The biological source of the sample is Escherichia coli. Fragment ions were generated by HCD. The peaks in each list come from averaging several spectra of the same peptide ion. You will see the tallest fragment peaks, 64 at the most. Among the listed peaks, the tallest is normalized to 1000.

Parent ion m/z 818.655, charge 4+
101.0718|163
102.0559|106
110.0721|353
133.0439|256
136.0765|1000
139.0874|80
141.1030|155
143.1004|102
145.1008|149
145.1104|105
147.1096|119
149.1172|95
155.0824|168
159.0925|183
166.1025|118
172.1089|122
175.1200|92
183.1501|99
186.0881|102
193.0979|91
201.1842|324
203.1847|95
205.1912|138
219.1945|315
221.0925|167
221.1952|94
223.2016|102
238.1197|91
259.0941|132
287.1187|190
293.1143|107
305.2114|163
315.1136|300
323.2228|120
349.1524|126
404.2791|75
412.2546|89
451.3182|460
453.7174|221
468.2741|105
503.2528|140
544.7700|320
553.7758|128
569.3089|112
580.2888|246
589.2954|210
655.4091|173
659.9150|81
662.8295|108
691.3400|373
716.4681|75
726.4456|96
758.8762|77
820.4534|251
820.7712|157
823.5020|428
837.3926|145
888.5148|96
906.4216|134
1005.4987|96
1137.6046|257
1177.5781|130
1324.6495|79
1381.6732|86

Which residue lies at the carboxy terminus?
Lysine, K.

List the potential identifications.
[+304.2054]-YHDADVTAFGYEYGQLPGC[+57.0215]PAGFK[+304.2054], firm, 99%

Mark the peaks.
136.0765 (immonium Y) | 451.3182 (y1) | 823.5020 (y5) | 691.3400 (b10^2) | 110.0721 (immonium H) | 544.7700 (b7-H2O^2) | 315.1136 (internal-PGC[+57.0215]) | 1137.6046 (y8) | 133.0439 (immonium C(cam)) | 580.2888 (b8-H2O^2) | 453.7174 (b5^2) | 589.2954 (b8^2) | 655.4091 (y3) | 155.0824 (internal-PG) | 221.0925 (internal-GY) | 305.2114 (tag ion) | 101.0718 (immonium Q) | 837.3926 (b12^2) | 503.2528 (b6^2) | 906.4216 (b5) | 1177.5781 (b8) | 553.7758 (b7^2) | 349.1524 (internal-YGQ) | 569.3089 (y8^2) | 662.8295 (b9^2) | 293.1143 (internal-YE) | 102.0559 (immonium E) | 468.2741 (b1) | 186.0881 (internal-GQ) | 1005.4987 (b6) | 726.4456 (y4) | 193.0979 (internal-GY-CO) | 412.2546 (y5^2) | 1381.6732 (b10) | 1324.6495 (b9)

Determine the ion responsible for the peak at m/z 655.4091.
Assignment for m/z 655.4091: y3, i.e. the last 3 residues (GFK), charge 1+.

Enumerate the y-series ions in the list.
y1, y3, y4, y5 and y8.